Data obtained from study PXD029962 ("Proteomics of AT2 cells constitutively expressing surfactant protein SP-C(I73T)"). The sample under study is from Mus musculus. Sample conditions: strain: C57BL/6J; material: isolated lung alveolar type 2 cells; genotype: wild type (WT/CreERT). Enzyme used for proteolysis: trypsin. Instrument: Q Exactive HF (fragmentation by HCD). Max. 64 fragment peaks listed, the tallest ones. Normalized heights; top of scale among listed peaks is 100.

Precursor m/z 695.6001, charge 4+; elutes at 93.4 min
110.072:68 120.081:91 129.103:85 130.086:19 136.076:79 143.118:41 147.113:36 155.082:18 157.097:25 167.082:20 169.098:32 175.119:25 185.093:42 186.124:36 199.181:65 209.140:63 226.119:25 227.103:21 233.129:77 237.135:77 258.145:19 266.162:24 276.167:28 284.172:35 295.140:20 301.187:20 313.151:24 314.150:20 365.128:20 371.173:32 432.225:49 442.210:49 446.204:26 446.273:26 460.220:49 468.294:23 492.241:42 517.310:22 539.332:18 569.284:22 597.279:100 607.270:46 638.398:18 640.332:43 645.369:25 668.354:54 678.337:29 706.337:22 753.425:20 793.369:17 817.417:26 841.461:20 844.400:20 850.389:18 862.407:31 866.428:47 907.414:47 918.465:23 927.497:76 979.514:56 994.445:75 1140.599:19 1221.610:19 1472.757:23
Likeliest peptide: SYK[+57.0215]GGPGSAVSPYPSFNVSSDVAALHK
Assignment confidence: very low, 25%
Next best: [+57.0215]-SYKGGPGSAVSPYPSFNVSSDVAALHK (very low, 10%)
The peaks do not settle the modification site.
Marked peaks, taking the likeliest candidate:
- 147.113: y1
- 284.172: y2
- 468.294: y4
- 539.332: y5
- 638.398: y6
- 753.425: y7
- 927.497: y9
- 1140.599: y11
- 862.407: b9
- 129.103: y1-H2O
- 130.086: y1-NH3
- 266.162: y2-H2O
- 844.400: b9-H2O
- 258.145: int. SAV
- 313.151: int. PGSA
- 446.204: int. PSFN
- 110.072: imm(H)
- 120.081: imm(F)
- 136.076: imm(Y)